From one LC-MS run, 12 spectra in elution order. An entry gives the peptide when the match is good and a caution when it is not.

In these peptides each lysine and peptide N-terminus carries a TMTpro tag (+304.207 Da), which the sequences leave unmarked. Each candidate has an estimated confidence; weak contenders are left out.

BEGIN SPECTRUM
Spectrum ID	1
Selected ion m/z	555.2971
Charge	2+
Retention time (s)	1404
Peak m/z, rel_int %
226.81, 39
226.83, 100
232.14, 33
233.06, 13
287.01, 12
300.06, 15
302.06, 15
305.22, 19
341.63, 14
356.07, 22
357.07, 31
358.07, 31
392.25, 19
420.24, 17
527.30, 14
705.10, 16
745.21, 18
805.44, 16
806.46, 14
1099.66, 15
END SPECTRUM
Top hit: not identified

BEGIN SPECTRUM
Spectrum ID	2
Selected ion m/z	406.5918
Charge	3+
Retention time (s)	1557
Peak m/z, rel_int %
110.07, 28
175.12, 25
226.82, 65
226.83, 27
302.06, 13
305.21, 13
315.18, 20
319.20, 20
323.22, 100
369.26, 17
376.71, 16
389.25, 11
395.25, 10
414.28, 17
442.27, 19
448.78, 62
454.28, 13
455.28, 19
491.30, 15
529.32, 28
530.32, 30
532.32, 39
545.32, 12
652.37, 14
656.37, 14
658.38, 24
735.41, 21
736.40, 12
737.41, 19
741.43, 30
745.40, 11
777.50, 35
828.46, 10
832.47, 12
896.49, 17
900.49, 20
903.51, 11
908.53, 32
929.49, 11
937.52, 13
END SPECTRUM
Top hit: not identified

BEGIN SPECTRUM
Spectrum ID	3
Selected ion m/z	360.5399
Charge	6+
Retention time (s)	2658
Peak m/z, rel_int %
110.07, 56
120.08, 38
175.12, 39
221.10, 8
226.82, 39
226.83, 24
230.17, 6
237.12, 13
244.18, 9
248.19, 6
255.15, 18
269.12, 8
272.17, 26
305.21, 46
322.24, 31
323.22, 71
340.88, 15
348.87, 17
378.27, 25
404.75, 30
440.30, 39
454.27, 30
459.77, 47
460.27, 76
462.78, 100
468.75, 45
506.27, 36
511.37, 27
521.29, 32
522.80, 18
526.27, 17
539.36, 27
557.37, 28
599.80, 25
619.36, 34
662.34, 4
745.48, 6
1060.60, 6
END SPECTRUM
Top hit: not identified

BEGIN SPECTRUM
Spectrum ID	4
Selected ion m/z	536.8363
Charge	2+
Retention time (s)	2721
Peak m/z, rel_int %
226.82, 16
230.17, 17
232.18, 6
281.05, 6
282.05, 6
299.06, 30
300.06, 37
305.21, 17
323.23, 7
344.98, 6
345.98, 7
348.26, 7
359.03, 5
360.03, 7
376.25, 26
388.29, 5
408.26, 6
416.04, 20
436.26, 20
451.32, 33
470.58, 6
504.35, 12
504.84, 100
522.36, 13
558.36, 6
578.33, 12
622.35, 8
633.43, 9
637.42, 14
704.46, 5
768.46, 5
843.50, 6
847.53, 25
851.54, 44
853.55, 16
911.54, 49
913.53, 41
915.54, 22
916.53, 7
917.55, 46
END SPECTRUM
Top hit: none found

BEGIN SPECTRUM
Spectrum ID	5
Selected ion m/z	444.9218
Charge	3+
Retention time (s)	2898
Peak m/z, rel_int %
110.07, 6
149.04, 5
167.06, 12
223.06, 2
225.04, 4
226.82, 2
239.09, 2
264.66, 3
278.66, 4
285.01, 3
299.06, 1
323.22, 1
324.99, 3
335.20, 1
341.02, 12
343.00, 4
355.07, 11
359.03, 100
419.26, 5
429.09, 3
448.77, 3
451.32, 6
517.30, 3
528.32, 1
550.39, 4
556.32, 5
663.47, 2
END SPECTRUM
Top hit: none found

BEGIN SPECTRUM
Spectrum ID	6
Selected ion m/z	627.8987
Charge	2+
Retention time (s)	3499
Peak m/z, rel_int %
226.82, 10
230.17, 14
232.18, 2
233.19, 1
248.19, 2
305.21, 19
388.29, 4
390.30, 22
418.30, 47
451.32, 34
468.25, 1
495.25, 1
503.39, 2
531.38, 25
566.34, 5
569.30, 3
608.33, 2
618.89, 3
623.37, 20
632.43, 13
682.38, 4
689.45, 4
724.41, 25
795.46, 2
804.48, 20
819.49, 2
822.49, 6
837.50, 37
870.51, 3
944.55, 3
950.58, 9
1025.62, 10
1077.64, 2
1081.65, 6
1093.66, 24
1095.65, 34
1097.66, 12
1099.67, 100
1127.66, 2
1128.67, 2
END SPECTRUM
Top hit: no confident match

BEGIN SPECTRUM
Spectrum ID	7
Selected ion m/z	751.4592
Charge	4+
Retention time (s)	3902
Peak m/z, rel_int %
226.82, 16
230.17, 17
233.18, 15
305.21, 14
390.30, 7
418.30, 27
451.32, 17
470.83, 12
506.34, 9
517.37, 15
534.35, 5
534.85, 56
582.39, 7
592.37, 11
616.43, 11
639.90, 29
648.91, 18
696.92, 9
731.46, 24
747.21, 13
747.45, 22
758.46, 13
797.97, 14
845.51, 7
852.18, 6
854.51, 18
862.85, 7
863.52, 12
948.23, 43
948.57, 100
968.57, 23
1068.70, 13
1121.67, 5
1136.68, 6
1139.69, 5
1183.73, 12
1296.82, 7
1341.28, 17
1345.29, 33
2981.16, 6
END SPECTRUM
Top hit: no confident match

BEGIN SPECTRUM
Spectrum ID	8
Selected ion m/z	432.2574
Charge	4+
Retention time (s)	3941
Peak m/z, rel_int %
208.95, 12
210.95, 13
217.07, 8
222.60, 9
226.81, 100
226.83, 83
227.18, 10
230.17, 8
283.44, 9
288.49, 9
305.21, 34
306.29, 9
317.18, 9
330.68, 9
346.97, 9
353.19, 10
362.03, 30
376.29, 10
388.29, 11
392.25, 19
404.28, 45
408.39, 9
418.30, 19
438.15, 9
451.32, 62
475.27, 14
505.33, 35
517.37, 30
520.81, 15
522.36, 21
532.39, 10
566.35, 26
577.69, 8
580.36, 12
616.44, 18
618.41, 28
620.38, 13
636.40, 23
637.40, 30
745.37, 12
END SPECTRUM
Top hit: unidentified

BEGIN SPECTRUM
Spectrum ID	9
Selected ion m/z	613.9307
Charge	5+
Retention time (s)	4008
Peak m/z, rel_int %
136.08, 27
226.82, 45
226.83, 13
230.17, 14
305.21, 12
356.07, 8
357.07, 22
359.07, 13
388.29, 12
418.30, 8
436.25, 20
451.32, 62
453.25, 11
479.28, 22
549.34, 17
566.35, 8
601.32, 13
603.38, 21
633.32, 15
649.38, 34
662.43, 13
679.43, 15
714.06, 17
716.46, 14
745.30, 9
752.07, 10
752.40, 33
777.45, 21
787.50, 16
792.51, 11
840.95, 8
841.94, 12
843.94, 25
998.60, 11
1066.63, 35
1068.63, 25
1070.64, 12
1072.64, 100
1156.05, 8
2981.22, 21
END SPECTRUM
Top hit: no reliable match

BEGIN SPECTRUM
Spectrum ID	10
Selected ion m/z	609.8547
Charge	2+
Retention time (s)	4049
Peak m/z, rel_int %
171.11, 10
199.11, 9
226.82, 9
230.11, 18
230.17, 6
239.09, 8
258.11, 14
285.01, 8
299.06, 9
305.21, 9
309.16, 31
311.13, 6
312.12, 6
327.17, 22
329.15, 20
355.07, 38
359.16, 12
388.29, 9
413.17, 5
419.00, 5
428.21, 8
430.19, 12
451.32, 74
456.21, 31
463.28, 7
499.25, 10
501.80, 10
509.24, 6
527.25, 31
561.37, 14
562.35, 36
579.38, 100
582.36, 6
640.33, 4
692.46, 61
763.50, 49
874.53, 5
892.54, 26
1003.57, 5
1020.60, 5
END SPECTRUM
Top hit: no reliable match

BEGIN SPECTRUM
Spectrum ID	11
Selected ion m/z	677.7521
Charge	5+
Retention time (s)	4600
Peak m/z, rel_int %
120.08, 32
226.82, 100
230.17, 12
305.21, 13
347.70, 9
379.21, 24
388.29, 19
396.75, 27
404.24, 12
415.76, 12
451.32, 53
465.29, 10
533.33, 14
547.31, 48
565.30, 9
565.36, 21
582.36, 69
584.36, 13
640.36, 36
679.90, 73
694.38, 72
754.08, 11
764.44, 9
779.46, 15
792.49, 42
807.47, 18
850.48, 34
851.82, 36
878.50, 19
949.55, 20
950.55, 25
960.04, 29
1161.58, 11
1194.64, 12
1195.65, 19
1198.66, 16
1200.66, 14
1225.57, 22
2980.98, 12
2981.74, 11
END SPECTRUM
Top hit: no confident match

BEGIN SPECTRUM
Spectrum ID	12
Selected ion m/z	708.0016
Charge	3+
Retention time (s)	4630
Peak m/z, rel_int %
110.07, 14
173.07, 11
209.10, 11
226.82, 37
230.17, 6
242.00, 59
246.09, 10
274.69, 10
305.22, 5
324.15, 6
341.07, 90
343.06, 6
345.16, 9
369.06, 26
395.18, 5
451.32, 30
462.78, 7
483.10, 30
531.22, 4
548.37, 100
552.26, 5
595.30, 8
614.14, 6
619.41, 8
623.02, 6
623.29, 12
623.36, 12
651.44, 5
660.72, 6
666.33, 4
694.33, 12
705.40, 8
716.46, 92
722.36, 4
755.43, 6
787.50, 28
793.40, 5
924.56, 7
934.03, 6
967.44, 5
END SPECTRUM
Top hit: no reliable match

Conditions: The sample under study is from Bdellovibrio bacteriovorus HD100. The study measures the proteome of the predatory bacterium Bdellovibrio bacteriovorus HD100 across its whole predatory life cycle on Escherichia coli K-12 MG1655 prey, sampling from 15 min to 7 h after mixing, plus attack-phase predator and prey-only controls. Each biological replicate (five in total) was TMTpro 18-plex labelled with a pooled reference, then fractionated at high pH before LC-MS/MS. Cell pellets boiled in SDS/DTT, SP3 cleanup, trypsin digestion, TMTpro 18-plex labelling with pooled reference, high-pH reversed-phase prefractionation into 9 pools, nano-LC C18 DDA on Orbitrap with HCD. Proteolysis was carried out with trypsin. These spectra were measured on Orbitrap Fusion Lumos.